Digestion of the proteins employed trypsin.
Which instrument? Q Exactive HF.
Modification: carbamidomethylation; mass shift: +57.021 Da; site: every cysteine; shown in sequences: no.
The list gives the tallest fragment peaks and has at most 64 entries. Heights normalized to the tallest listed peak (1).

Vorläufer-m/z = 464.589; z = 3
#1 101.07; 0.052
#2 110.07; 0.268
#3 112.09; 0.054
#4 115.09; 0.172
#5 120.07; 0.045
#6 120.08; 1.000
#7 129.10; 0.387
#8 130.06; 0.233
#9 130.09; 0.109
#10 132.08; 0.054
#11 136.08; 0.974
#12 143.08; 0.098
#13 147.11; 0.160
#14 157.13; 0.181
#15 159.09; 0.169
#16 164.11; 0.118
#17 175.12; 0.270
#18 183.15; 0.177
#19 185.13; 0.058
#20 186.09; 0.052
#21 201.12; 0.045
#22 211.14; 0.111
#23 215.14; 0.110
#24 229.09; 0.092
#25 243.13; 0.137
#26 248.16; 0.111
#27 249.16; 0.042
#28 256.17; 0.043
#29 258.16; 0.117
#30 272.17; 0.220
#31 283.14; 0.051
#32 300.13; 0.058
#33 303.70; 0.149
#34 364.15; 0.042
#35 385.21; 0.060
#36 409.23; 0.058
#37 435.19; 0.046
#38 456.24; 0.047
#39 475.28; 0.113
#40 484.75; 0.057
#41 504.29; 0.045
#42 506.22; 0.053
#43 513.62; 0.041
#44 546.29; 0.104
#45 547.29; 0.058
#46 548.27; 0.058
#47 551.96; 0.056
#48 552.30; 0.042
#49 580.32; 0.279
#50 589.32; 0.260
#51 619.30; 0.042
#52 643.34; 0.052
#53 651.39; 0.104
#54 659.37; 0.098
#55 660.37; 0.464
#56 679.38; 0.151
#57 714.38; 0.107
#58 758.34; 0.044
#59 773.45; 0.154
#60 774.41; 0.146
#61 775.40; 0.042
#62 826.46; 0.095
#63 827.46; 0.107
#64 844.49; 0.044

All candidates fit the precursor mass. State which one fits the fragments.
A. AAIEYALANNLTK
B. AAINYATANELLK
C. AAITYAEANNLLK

Candidate A: AAIEYALANNLTK. Ion types: b and y; matched: 13 for A, 3 for B and 3 for C.

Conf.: confident, 99%
Annotation: 147.11 (y(1)), 248.16 (y(2)), 475.28 (y(4)), 589.32 (y(5)), 660.37 (y(6)), 773.45 (y(7)), 844.49 (y(8)), 504.29 (y(9)^2), 143.08 (b(2)), 256.17 (b(3)), 385.21 (b(4)), 548.27 (b(5)), 619.30 (b(6)), 129.10 (y(1)-H2O), 130.09 (y(1)-NH3), 643.34 (y(6)-NH3), 827.46 (y(8)-NH3), 714.38 (b(7)-H2O), 115.09 (a(2)), 300.13 (int(ANN)), 364.15 (int(EYA)), 136.08 (immonium Y)